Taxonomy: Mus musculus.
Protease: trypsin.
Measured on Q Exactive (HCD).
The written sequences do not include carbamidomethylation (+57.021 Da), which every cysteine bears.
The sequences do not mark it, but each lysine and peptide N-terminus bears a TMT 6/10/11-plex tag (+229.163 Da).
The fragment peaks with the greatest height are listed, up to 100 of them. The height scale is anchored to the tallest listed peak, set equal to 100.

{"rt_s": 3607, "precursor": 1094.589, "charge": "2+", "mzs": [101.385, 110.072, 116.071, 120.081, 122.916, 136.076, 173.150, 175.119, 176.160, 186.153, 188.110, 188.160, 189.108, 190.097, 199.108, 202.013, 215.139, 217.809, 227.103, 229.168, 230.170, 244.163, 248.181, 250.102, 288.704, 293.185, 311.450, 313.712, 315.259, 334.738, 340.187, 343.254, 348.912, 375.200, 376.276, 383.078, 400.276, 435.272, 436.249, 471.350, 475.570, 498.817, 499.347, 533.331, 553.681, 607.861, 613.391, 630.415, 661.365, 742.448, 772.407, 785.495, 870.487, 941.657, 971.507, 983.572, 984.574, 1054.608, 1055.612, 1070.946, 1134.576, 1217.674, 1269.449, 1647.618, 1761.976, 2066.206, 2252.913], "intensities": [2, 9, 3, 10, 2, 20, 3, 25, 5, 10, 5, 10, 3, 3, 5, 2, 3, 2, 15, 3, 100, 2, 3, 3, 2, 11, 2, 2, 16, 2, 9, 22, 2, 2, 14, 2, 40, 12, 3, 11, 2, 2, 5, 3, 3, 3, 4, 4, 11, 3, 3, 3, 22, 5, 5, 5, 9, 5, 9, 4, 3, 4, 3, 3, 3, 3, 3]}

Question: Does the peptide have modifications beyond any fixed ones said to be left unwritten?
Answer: No modification to report.

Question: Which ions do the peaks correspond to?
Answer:
y1 +R 175.119
y3 +LF 435.272
y5 +PE 661.365
y7 +FY 971.507
y8 +Y 1134.576
b1 +I 343.254
b2 +G 400.276
b3 +V 499.347
b4 +N 613.391
b6 +QE 870.487
b7 +L 983.572
b8 +A 1054.608
b9 +Y 1217.674
a1 315.259
a3 471.350
PE-28 internal 199.108
PE internal 227.103
PEL internal 340.187
imm F 120.081
imm Y 136.076
tag ion 230.170

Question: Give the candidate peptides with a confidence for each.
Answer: IGVNQELAYFYPELFR (prob. 0.99)

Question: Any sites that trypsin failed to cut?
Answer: There are none.

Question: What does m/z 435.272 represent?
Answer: Peak at m/z 435.272, assigned y3: the last 3 residues (LFR), charge 1+.

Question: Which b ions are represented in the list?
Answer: b1, b2, b3, b4, b6, b7, b8 and b9.

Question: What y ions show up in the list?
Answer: y1, y3, y5, y7 and y8.